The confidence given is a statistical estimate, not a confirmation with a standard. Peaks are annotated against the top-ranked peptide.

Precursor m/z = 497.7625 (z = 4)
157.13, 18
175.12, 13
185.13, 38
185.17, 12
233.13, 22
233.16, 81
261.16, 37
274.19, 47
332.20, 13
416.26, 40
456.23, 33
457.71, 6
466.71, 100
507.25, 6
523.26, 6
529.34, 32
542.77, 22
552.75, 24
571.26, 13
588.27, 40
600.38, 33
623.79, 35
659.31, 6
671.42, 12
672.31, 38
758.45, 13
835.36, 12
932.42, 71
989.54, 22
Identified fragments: y1 +R (175.12) | y3 +LQ (416.26) | y4 +L (529.34) | y5 +A (600.38) | y6 +A (671.42) | b9^2+ (552.75) | b10^2+ +A (588.27) | b11^2+ +A (623.79) | b12^2+ +A (659.31)
Shortlist:
1) LHWVHAEAC[Carbamidomethyl]AAAAALLQR - 0.90
PTMs: carbamidomethylation on C9
Formula: C88H138N28O23S
Theoretical neutral mass: 1987.0210 Da
Precursor error: -0.1 ppm
Matched intensity: 28%
Bond coverage: 8 of 17
Order not shown by the fragments: L1-C9, L16-Q17
Likely interfering peptide: FLALLPYTDSHGR, 3+, precursor 497.27. Ions: b2 (261.16) | b3 (332.20) | y4 (456.23) | y5 (571.26) | y6 (672.31) | y7 (835.36) | y8 (932.42)

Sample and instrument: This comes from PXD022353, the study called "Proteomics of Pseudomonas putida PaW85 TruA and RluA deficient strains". Organism: Pseudomonas putida KT2440. Sample conditions: strain: PaW85 (KT2440 isogenic); material: whole cells; genotype: truA deletion; medium: M9 glucose + casamino acids; time: mid-log phase. Protease: trypsin. For these measurements the instrument was LTQ Orbitrap XL.